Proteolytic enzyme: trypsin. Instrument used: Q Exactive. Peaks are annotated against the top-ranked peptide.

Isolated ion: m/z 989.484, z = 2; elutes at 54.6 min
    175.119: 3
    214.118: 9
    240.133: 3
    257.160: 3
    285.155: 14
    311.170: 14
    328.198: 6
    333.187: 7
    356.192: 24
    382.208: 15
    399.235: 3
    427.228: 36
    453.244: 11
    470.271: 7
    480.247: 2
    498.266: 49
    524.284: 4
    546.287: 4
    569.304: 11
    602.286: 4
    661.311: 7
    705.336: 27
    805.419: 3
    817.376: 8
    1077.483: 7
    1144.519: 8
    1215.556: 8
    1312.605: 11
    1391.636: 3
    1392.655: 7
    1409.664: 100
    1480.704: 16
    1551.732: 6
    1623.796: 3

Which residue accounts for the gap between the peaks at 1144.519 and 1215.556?
Observed difference: 71.037. Matching residue: alanine (A). Residue mass: 71.037.

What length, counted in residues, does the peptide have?
It has 23 residues.

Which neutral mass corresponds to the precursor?
(m/z − 1.00728) × 2 = 1976.953 Da.

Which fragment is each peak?
175.119: y1 +R, 333.187: y3 +SA, 602.286: y6 +PGD, 817.376: y9 +GAS, 1144.519: y12 +PTE, 1215.556: y13 +A, 1312.605: y14 +P, 1409.664: y15 +P, 705.336: y15(2+), 1480.704: y16 +A, 1551.732: y17 +A, 214.118: b3 +AAA, 285.155: b4 +A, 356.192: b5 +A, 427.228: b6 +A, 498.266: b7 +A, 569.304: b8 +A, 1391.636: y15-18, 257.160: a4, 328.198: a5, 399.235: a6, 470.271: a7, 240.133: int. AAP, 311.170: int. AAAP

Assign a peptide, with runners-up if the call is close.
AAAAAAAAPPAPTEGASPGDSAR
Confidence in the match: 99%

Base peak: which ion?
Peak m/z 1409.664 -> y15: the last 15 residues (PPAPTEGASPGDSAR), charge 1+.

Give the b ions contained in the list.
b3, b4, b5, b6, b7 and b8.

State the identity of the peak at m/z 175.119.
For m/z 175.119, the assignment is y1: the last residue (R), charge 1+.

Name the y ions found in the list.
y1, y3, y6, y9, y12, y13, y14, y15, y16 and y17.